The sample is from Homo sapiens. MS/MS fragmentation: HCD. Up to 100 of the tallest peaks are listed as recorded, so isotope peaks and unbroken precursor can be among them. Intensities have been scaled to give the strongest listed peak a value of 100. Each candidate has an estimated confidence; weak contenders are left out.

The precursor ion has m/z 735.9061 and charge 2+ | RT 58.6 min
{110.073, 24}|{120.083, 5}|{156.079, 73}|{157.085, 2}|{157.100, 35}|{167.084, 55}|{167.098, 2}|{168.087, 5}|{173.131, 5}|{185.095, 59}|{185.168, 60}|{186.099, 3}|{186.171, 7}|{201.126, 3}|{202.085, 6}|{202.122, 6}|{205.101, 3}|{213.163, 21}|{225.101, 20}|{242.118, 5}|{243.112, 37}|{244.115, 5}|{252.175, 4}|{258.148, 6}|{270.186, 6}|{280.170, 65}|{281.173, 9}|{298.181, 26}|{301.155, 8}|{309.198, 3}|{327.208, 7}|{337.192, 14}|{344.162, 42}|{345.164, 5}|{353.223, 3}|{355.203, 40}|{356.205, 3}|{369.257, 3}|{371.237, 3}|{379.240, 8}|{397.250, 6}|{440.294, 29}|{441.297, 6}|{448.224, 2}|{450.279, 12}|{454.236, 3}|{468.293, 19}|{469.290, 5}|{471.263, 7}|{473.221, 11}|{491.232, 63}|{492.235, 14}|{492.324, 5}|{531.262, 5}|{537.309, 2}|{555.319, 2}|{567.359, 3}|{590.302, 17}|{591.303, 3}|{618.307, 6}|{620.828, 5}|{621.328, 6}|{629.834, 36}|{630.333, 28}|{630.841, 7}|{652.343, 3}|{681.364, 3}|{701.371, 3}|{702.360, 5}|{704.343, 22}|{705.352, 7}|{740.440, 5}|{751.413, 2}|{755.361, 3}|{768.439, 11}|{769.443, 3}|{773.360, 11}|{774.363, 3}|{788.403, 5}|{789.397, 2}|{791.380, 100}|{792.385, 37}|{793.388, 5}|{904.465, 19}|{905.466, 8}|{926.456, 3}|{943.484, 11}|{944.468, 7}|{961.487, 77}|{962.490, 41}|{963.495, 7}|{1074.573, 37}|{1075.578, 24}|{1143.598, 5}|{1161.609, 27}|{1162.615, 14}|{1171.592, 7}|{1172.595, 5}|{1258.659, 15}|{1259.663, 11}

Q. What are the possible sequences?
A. VLPSLGISNVFTSH
Confidence: 99%

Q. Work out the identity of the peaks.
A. 156.079 (y1), 243.112 (y2), 344.162 (y3), 491.232 (y4), 590.302 (y5), 704.343 (y6), 791.380 (y7), 904.465 (y8), 961.487 (y9), 1074.573 (y10), 1161.609 (y11), 1258.659 (y12), 629.834 (y12++), 213.163 (b2), 397.250 (b4), 567.359 (b6), 225.101 (y2-H2O), 473.221 (y4-H2O), 943.484 (y9-H2O), 944.468 (y9-NH3), 1143.598 (y11-H2O), 620.828 (y12-H2O++), 379.240 (b4-H2O), 492.324 (b5-H2O), 185.168 (a2), 369.257 (a4), 157.100 (PS-CO internal), 167.084 (PS-H2O internal), 173.131 (SL-CO internal), 185.095 (PS internal), 201.126 (SL internal), 202.085 (SN internal), 258.148 (SLG internal), 280.170 (LPS-H2O internal), 298.181 (LPS internal), 301.155 (SNV internal), 355.203 (PSLG internal), 371.237 (SLGI internal), 448.224 (SNVF internal), 555.319 (PSLGIS internal), 110.073 (immonium H), 120.083 (immonium F), 168.087 (PS-H2O internal 13C), 186.099 (PS internal 13C), 186.171 (a2 13C), 244.115 (y2 13C), 281.173 (LPS-H2O internal 13C), 345.164 (y3 13C), 356.205 (PSLG internal 13C), 492.235 (y4 13C), 591.303 (y5 13C), 621.328 (y12-H2O++ 13C), 630.333 (y12++ 13C), 705.352 (y6 13C), 792.385 (y7 13C), 793.388 (y7 13C2), 905.466 (y8 13C), 962.490 (y9 13C), 963.495 (y9 13C2), 1075.578 (y10 13C), 1162.615 (y11 13C), 1259.663 (y12 13C)

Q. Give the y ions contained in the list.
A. y1, y2, y3, y4, y5, y6, y7, y8, y9, y10, y11 and y12.

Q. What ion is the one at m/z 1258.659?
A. m/z 1258.659 is identified as y12, representing the last 12 residues (PSLGISNVFTSH), charge 1+.

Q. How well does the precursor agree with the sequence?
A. The m/z calculates to 735.9012, so the error is +6.7 ppm.

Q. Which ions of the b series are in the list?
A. b2, b4 and b6.